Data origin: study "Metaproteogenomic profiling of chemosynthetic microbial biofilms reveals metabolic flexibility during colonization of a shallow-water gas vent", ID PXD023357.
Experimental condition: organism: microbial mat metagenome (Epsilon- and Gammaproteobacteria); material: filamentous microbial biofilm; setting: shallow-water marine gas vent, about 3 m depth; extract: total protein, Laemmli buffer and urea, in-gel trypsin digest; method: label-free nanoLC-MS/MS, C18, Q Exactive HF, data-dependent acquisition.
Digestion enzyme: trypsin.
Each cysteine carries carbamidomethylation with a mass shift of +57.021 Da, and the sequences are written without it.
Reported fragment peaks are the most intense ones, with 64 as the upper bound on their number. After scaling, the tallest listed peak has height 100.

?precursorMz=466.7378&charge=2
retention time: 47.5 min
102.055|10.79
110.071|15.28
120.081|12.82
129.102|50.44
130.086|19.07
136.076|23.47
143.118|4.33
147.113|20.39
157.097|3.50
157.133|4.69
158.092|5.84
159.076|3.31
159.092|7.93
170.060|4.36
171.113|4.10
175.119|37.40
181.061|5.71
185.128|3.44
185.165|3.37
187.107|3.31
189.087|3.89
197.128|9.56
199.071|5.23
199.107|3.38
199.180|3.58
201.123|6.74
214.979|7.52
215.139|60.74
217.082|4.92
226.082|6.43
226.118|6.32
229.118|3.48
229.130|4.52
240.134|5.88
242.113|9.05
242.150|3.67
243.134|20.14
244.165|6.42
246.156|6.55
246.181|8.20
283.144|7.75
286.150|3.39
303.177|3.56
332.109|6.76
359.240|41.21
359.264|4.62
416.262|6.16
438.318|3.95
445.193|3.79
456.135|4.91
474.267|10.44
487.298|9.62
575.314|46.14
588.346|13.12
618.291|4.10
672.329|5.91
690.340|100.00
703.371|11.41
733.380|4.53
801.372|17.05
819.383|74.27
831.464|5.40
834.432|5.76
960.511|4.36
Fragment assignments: 102.055 imm. E | 157.133 internal-LA-CO | 158.092 y1-NH3 | 175.119 y1 | 185.128 internal-LA | 189.087 internal-DT-CO | 199.071 internal-DT-H2O | 201.123 internal-DL-CO | 215.139 a2 | 217.082 internal-DT | 229.118 internal-DL | 229.130 y2-NH3 | 243.134 b2 | 246.156 y2 | 332.109 internal-DTD | 359.240 y3 | 445.193 internal-DTDL | 474.267 y4 | 575.314 y5 | 672.329 y6-H2O | 690.340 y6 | 801.372 y7-H2O | 819.383 y7
Best hit: IEDTDLAR
Confidence: 99%
Modified residues: none; Elemental formula: C38H65N11O16; Calculated mass: 931.4611 Da; Error: -0.0 ppm; Cleavages seen: 7 of 7; Precursor neutral mass: 931.461 Da; Order not fixed by the main ion series: none